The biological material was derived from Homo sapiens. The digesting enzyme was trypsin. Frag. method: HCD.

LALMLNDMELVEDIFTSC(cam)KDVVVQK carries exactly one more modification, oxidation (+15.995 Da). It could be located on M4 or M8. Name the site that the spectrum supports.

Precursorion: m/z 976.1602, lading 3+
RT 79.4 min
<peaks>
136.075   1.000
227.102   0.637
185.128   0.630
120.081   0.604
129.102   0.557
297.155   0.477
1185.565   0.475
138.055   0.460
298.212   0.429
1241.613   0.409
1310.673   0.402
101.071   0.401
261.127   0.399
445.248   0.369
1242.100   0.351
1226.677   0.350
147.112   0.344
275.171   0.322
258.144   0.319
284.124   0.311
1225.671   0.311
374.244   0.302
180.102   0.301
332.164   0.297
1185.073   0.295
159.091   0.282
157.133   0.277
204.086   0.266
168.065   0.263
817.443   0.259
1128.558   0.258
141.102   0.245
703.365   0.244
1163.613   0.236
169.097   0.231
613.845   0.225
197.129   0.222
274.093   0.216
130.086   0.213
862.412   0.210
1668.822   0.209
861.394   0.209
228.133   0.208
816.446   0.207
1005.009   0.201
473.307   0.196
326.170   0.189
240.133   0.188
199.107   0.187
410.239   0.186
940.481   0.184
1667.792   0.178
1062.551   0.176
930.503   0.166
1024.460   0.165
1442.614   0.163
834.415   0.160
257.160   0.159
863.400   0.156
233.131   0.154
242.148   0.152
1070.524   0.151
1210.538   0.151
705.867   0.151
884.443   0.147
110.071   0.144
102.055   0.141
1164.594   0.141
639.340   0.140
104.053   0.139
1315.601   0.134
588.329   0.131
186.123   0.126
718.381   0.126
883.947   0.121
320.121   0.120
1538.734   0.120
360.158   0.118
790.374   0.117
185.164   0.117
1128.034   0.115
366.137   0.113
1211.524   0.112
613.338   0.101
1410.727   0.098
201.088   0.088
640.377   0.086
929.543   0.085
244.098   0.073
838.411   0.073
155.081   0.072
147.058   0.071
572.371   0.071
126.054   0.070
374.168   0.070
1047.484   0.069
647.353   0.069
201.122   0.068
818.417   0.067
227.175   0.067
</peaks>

The position is M4, as in LALM(ox)LNDMELVEDIFTSC(cam)KDVVVQK. The fragment evidence, b4 at 445.248, y18++ at 1070.524 and y20++ at 1185.073, agrees with M4 but not with M8.

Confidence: firm
Peak assignments: {"147.112": "y1", "275.171": "y2", "374.244": "y3", "473.307": "y4", "572.371": "y5", "1062.551": "y9", "1163.613": "y10", "1310.673": "y11", "834.415": "y14++", "883.947": "y15++", "940.481": "y16++", "1005.009": "y17++", "1070.524": "y18++", "1128.034": "y19++", "1185.073": "y20++", "1241.613": "y21++", "185.128": "b2", "298.212": "b3", "445.248": "b4", "1047.484": "b9", "129.102": "y1-H2O", "130.086": "y1-NH3", "257.160": "y2-H2O", "258.144": "y2-NH3", "703.365": "y12-H2O++", "157.133": "a2", "332.164": "int(ALM(ox))", "101.071": "immonium Q", "102.055": "immonium E", "104.053": "immonium M", "120.081": "immonium F", "884.443": "y15++ isotope", "1185.565": "y20++ isotope"}